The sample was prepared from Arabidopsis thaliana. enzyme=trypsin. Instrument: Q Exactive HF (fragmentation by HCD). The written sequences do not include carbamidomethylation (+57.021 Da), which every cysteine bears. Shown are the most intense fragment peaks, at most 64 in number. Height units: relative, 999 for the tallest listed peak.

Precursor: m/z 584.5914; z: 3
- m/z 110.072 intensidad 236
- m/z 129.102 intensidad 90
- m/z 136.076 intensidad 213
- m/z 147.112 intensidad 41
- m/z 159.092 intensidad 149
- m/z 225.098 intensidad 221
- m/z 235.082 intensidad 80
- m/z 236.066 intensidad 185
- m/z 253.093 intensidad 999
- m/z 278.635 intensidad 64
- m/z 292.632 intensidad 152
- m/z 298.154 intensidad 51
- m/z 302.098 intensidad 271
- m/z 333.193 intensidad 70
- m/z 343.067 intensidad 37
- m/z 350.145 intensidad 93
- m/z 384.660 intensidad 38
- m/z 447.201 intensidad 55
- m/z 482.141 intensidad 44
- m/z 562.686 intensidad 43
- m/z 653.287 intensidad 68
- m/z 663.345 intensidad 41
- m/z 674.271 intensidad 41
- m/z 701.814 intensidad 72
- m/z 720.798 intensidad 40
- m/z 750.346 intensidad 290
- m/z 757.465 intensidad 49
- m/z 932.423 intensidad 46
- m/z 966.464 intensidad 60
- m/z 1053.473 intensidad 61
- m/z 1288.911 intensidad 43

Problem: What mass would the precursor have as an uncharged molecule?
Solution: (m/z − 1.00728) × 3 = 1750.752 Da.

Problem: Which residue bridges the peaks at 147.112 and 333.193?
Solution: The spacing comes out at 186.081. That corresponds to tryptophan (W), residue mass 186.079.

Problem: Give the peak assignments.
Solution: 147.112 (y1 +K) | 333.193 (y2 +W) | 663.345 (y5 +TTQ) | 1053.473 (y9) | 653.287 (y11^2 +HD) | 701.814 (y12^2 +P) | 750.346 (y13^2 +P) | 253.093 (b2 +DH) | 350.145 (b3 +P) | 447.201 (b4 +P) | 292.632 (b5^2 +H) | 129.102 (y1-18) | 235.082 (b2-18) | 384.660 (b7-18^2) | 225.098 (a2) | 110.072 (H immonium) | 159.092 (W immonium)

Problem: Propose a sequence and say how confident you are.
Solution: DHPPHDSSSETTQWK
Confidence: 0.99

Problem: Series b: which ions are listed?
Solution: b2, b3, b4 and b5.

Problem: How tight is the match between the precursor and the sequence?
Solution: Theory gives m/z 584.5922; the error is then -1.3 ppm.

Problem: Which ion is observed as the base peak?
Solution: The peak at m/z 253.093 is the ion b2, which here means the first 2 residues (DH), charge 1+.

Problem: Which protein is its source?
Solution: 3'-5' exonuclease domain-containing protein (AXX17_At1g51010, A0A384LDT3), residues 534 to 548 (shared; other genes: 4).